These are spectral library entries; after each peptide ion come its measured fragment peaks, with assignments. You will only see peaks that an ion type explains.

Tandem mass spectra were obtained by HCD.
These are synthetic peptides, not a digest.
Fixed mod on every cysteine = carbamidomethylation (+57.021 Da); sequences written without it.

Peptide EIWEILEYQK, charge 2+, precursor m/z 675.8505
147.113 : 15 (y1)
159.092 : 30 (imm(W))
215.139 : 52 (a2)
225.123 : 8 (b2-H2O)
243.134 : 32 (b2)
275.171 : 7 (y2)
316.129 : 28 (WE internal)
411.202 : 26 (b3-H2O)
429.213 : 19 (b3)
438.234 : 29 (y3)
530.262 : 3 (a4)
540.245 : 45 (b4-H2O)
545.782 : 7 (y8-H2O^2+)
546.274 : 23 (y8-NH3^2+)
554.787 : 89 (y8^2+)
558.256 : 27 (b4)
567.277 : 61 (y4)
643.345 : 3 (a5)
653.329 : 28 (b5-H2O)
663.337 : 3 (y5-NH3)
666.843 : 8 (precursor-H2O^2+)
671.339 : 24 (b5)
680.361 : 100 (y5)
766.413 : 11 (b6-H2O)
784.424 : 12 (b6)
793.445 : 71 (y6)
895.454 : 4 (b7-H2O)
904.479 : 4 (y7-H2O)
913.465 : 7 (b7)
922.487 : 56 (y7)
1076.531 : 5 (b8)
1108.567 : 91 (y8)
Confidence: confident

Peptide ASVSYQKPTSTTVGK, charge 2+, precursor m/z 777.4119
129.103 : 16 (y1-H2O)
147.113 : 9 (y1)
186.124 : 7 (y2-H2O)
204.134 : 47 (y2)
240.134 : 28 (b3-H2O)
257.160 : 9 (QK internal)
258.145 : 8 (b3)
292.128 : 6 (YQ internal)
303.202 : 14 (y3)
327.167 : 10 (b4-H2O)
345.176 : 15 (b4)
379.163 : 7 (SYQ internal)
404.252 : 9 (y4)
490.230 : 16 (b5-H2O)
508.242 : 8 (b5)
592.330 : 8 (y6)
605.331 : 16 (y11^2+)
608.308 : 10 (a6)
617.312 : 9 (b12-H2O^2+)
618.288 : 14 (b6-H2O)
636.291 : 13 (b6)
648.842 : 43 (y12^2+)
698.378 : 24 (y13^2+)
741.899 : 12 (y14^2+)
764.401 : 10 (b7)
768.413 : 42 (precursor-H2O^2+)
790.430 : 100 (y8)
918.526 : 44 (y9)
1029.558 : 13 (y10-NH3)
1046.581 : 27 (y10)
1209.647 : 15 (y11)
1251.641 : 8 (b12)
1296.672 : 22 (y12)
1350.702 : 19 (b13)
Confidence: confident

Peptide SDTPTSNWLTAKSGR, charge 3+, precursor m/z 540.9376
159.092 : 24 (imm(W))
171.113 : 26 (TP-CO internal)
175.072 : 26 (a2)
175.119 : 11 (y1)
181.097 : 9 (TP-H2O internal)
199.108 : 16 (TP internal)
203.066 : 53 (b2)
217.082 : 6 (DT internal)
304.114 : 10 (b3)
310.181 : 9 (y6^2+)
319.173 : 28 (y3)
388.162 : 7 (SNW internal)
400.182 : 9 (PTSN internal)
439.902 : 12 (y12^3+)
447.270 : 22 (y4)
459.763 : 9 (y8^2+)
516.785 : 9 (y9^2+)
518.305 : 37 (y5)
551.791 : 6 (y10-NH3^2+)
560.300 : 22 (y10^2+)
586.264 : 9 (PTSNW internal)
610.823 : 25 (y11^2+)
619.353 : 100 (y6)
650.841 : 6 (y12-NH3^2+)
659.349 : 20 (y12^2+)
732.437 : 54 (y7)
918.516 : 22 (y8)
1032.560 : 11 (y9)
1119.594 : 17 (y10)
1220.637 : 9 (y11)
Confidence: confident